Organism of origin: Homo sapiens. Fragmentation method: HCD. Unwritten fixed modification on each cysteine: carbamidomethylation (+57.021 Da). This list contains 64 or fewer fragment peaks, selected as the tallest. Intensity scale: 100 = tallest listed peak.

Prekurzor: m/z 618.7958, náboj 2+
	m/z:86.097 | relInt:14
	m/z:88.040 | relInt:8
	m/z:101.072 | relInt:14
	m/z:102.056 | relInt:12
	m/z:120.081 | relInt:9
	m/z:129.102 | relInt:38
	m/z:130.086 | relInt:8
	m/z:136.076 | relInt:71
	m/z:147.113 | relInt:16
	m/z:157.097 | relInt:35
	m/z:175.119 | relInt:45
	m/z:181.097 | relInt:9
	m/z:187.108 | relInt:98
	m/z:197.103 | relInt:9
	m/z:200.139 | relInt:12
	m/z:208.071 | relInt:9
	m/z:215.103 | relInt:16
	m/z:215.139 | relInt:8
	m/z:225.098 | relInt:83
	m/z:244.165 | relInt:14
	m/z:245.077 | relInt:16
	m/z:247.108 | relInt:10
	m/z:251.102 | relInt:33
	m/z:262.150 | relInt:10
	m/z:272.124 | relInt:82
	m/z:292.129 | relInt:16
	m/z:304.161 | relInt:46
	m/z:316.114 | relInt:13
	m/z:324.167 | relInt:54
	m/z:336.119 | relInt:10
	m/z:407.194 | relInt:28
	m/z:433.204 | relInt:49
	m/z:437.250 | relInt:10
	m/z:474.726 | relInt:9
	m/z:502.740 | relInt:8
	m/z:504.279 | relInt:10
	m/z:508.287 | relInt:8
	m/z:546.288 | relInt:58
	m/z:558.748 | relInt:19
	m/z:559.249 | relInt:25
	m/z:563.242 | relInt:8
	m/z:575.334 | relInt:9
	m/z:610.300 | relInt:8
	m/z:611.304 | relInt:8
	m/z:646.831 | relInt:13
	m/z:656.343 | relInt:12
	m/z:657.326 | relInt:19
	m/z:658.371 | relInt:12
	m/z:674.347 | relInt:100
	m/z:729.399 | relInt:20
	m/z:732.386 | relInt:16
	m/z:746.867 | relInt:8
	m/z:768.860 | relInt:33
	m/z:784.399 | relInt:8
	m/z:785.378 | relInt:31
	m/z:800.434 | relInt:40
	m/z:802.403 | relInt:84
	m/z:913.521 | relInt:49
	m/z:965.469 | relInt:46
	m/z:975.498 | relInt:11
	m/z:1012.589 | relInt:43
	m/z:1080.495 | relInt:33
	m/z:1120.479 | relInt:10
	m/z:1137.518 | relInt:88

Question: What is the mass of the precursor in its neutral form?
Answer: The m/z less the proton mass (1.00728), all multiplied by 2, is 1235.577 Da.

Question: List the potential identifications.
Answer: VGDYQQLEER (0.99)

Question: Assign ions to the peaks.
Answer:
ion	m/z
immonium L/I	86.097
immonium D	88.040
immonium Q	101.072
immonium E	102.056
a2	129.102
immonium Y	136.076
b2	157.097
y1	175.119
b3	272.124
int. YQ	292.129
y2	304.161
int. GDY	336.119
y3	433.204
y7-NH3 2+	474.726
y4	546.288
b5	563.242
y5-H2O	656.343
y5-NH3	657.326
y5	674.347
y6-H2O	784.399
y6-NH3	785.378
y6	802.403
y7	965.469
y8	1080.495
y9	1137.518

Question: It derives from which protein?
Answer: Golgin subfamily B member 1 (GOLGB1, Q14789), residues 2477 to 2486.

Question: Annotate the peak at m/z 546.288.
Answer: Peak m/z 546.288 -> y4: the last 4 residues (LEER), charge 1+.

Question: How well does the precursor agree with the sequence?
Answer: Computed m/z 618.7964, giving -1.0 ppm error.

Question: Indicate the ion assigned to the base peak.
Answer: Ion: y5. m/z: 674.347. Corresponds to the last 5 residues (QLEER), charge 1+.